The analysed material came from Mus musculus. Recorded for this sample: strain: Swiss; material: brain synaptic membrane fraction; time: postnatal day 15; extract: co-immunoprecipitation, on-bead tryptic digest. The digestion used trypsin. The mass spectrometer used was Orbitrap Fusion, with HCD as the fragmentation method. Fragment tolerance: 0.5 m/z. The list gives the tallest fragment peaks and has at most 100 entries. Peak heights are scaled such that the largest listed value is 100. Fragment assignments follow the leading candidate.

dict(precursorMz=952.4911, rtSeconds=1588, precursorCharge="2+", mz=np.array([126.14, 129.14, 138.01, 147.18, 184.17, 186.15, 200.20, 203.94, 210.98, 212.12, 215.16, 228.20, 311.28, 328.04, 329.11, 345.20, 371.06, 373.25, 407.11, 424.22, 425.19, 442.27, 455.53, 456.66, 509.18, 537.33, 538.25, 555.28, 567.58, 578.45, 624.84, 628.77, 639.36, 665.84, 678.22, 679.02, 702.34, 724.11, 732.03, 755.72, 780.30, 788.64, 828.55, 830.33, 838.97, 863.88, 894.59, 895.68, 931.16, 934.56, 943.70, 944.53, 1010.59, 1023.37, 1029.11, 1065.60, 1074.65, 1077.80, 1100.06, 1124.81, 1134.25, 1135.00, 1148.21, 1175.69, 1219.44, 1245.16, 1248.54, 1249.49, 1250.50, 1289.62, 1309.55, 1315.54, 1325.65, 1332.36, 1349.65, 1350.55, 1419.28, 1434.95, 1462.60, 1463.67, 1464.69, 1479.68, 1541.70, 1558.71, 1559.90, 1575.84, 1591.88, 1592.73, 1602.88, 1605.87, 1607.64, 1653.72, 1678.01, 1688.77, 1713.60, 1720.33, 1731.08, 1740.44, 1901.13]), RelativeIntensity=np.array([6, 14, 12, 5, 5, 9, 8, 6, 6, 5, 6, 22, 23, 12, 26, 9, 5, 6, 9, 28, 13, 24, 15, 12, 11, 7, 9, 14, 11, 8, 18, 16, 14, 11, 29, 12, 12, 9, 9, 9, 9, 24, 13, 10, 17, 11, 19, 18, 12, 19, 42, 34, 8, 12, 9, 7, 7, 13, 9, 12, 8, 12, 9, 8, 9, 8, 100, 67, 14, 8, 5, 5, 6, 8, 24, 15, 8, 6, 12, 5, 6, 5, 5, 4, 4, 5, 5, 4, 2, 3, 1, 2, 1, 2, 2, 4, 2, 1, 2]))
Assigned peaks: a2 at 200.20, b2-NH3 at 210.98, b2 at 228.20, b3-H2O at 311.28, b3 at 329.11, b4-H2O at 424.22, b4 at 442.27, b5-H2O at 537.33, b5-NH3 at 538.25, b5 at 555.28, y11++ at 624.84, b6-NH3 at 639.36, y6 at 678.22, y6 M+1 at 679.02, y13++ at 732.03, y14++ at 788.64, y15++ at 838.97, y8 at 894.59, precursor-H2O++ at 943.70, b9 at 1010.59, y9 at 1023.37, y11 at 1248.54, y11 M+1 at 1249.49, y12 at 1349.65, y12 M+1 at 1350.55, y13 at 1462.60, y13 M+1 at 1463.67, y14-NH3 at 1558.71, y14-NH3 M+1 at 1559.90, y14 at 1575.84
Proposed sequence: NLTLLTPKETDSSSNQR, 99%
Modifications: none
Molecular formula: C78H134N24O31
Calculated mass: 1902.9647 Da
Precursor mass error: +1.6 ppm
Cleavages seen: 8 of 16
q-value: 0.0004
Source protein: Storkhead-box protein 2 (Stox2, Q499E5)
Position in protein: 821-837
Observed mass: 1902.968 Da